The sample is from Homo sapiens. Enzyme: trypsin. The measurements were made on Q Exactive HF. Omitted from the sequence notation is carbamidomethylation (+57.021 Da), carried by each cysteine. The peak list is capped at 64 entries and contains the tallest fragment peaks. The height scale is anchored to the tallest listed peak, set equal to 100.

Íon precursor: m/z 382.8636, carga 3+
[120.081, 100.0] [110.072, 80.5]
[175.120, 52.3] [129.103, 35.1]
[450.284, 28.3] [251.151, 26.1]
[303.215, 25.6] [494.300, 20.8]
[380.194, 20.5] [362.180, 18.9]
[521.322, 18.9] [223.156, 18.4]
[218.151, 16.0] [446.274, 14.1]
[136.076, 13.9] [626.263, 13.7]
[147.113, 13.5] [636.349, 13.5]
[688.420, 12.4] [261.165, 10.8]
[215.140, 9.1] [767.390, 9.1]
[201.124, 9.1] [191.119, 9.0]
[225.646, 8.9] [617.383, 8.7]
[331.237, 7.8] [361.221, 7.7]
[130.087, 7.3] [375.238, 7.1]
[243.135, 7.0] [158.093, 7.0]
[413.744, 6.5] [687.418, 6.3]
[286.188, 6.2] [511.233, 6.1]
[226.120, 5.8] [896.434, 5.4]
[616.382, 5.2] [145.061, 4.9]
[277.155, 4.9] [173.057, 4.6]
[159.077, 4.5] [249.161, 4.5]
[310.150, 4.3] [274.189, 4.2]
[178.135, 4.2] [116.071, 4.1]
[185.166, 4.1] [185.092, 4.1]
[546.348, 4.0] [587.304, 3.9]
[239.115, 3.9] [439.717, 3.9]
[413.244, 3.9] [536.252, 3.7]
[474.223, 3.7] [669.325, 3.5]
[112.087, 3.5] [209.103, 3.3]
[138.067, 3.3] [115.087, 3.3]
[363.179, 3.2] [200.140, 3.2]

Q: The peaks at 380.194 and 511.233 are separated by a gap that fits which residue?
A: The gap equals 131.039 and corresponds to methionine (M), which has a residue mass of 131.040.

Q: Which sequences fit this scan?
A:
#1 HLEMDAFKR | confident

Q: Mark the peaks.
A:
H immonium: 110.072
R-NH3 immonium: 112.087
F immonium: 120.081
y1-NH3+: 158.093
y1+: 175.120
int LE-CO: 215.140
a2+: 223.156
y3++: 225.646
int LE: 243.135
b2+: 251.151
y4++: 261.165
y2-NH3+: 286.188
y2+: 303.215
b3-H2O+: 362.180
b3+: 380.194
y7-H2O++: 439.717
y3+: 450.284
b4+: 511.233
y4+: 521.322
b5+: 626.263
y5+: 636.349
y6+: 767.390
y7+: 896.434

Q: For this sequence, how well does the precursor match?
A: Calc. m/z 382.8623, error +3.3 ppm.

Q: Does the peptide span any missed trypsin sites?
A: Uncut after K8; total 1.

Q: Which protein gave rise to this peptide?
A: Protein FAM83H (FAM83H, Q6ZRV2), residues 401 to 409.